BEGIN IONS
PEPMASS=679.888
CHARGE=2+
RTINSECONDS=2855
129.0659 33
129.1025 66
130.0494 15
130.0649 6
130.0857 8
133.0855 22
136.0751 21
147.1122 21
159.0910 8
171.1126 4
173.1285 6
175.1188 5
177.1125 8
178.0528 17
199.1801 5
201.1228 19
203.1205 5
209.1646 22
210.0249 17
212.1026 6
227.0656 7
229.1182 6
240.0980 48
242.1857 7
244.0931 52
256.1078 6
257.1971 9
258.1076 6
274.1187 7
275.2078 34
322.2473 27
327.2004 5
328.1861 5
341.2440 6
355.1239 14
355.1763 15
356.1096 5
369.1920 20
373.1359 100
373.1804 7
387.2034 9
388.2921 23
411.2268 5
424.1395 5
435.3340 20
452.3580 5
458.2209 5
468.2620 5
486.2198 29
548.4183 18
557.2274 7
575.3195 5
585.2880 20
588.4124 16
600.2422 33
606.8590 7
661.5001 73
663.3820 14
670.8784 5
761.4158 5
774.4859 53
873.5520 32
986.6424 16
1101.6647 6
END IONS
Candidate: (ac)-SQDLVWSIIKK (confidence 99%)
Modified residues: acetylation on the N-terminus; Molecular formula: C63H103N15O18; Monoisotopic mass: 1357.7606 Da; Cleavages seen: 9 of 10; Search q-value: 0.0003; Organism: Dictyostelium discoideum; Order not fixed by the main ion series: S7-I8
Annotation: 129.1025: y1-18; 130.0494: b1; 130.0857: y1-17; 147.1122: y1; 159.0910: W immonium; 173.1285: int SI-28; 201.1228: int SI; 229.1182: int DL; 240.0980: b2-18; 242.1857: int IK; 244.0931: int QD; 256.1078: int WS-18; 257.1971: y2-18; 258.1076: b2; 274.1187: int WS; 275.2078: y2; 328.1861: int DLV; 355.1239: b3-18; 356.1096: b3-17; 369.1920: int WSI-18; 373.1359: b3; 387.2034: int WSI; 388.2921: y3; 458.2209: a4; 486.2198: b4; 585.2880: b5; 588.4124: y5; 606.8590: y10-17^2; 670.8784: precursor-18^2; 774.4859: y6; 873.5520: y7; 986.6424: y8; 1101.6647: y9

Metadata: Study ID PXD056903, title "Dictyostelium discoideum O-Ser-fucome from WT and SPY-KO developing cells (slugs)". The sample under study is from Dictyostelium discoideum. O-fucosylated proteins of Dictyostelium discoideum slugs were captured by immunoprecipitation with anti-O-Ser-fucose antibodies. Wild-type AX3 was compared with a spy knockout lacking the O-fucosyltransferase, using three biological replicates with three technical replicates each. Proteolysis: trypsin. The fragmentation method was HCD, and the measurements were made on Q Exactive Plus.